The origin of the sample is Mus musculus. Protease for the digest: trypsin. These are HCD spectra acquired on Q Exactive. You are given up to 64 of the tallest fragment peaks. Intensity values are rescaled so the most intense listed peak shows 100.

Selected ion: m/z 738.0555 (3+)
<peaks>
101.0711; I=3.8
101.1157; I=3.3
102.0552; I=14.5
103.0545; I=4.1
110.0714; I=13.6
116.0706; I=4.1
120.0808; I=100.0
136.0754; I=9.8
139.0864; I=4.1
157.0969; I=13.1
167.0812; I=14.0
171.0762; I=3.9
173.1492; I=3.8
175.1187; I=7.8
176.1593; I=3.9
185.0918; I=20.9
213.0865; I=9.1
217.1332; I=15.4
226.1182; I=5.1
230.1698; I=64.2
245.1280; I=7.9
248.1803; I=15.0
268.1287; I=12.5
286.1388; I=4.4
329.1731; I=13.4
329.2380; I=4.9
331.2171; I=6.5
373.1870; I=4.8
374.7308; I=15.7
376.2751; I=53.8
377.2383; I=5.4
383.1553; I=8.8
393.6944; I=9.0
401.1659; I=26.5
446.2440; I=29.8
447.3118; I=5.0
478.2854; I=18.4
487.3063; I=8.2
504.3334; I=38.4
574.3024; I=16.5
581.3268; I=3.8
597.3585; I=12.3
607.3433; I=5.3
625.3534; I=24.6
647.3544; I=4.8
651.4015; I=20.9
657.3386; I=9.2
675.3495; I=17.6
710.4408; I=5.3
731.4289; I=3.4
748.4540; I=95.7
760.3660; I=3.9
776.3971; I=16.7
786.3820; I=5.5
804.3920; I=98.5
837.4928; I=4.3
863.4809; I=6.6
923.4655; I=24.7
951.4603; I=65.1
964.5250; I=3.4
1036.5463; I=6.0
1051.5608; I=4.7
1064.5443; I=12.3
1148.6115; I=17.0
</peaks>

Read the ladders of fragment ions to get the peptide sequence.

Precursor (3+) at m/z 738.0555: neutral mass 2211.145 Da.

y ions: C-terminus first, starting mass water plus a proton (19.018):
y1 376.2751: +357.2573 = K(+229.16)
y2 504.3334: +128.0583 = Q
y3 651.4015: +147.0681 = F
y4 748.4540: +97.0525 = P
y5 863.4809: +115.0269 = D
y6 964.5250: +101.0441 = T
y7 1051.5608: +87.0358 = S
y8 1148.6115: +97.0507 = P
Mass difference, last y ion to MH+: 1063.54 = an unresolved gap

b ladder as read from the N-terminus, with a proton (1.007) as the base:
b1 331.2171: +330.2098 = T with the terminal +229.16
b2 446.2440: +115.0269 = D
b3 574.3024: +128.0584 = Q
b4 675.3495: +101.0471 = T
b5 804.3920: +129.0425 = E
b6 951.4603: +147.0683 = F
b7 1064.5443: +113.0840 = L/I

Result: [TMT6plex]-TDQTEFIPSTDPFQK[TMT6plex], 2211.147 Da (calculated). These steps cannot tell L from I.

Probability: 0.99
Fragment assignments: 376.2751 = y1, 504.3334 = y2, 651.4015 = y3, 748.4540 = y4, 374.7308 = y4++, 863.4809 = y5, 964.5250 = y6, 1051.5608 = y7, 1148.6115 = y8, 331.2171 = b1, 446.2440 = b2, 574.3024 = b3, 675.3495 = b4, 804.3920 = b5, 951.4603 = b6, 1064.5443 = b7, 487.3063 = y2-NH3, 731.4289 = y4-NH3, 657.3386 = b4-H2O, 786.3820 = b5-H2O, 647.3544 = a4, 776.3971 = a5, 923.4655 = a6, 1036.5463 = a7, 157.0969 = internal PS-CO, 167.0812 = internal PS-H2O, 185.0918 = internal PS, 213.0865 = internal DP, 217.1332 = internal PF-CO, 245.1280 = internal PF, 268.1287 = internal PST-H2O, 286.1388 = internal PST, 373.1870 = internal PFQ, 401.1659 = internal PSTD, 101.0711 = immonium Q, 102.0552 = immonium E, 120.0808 = immonium F, 230.1698 = tag ion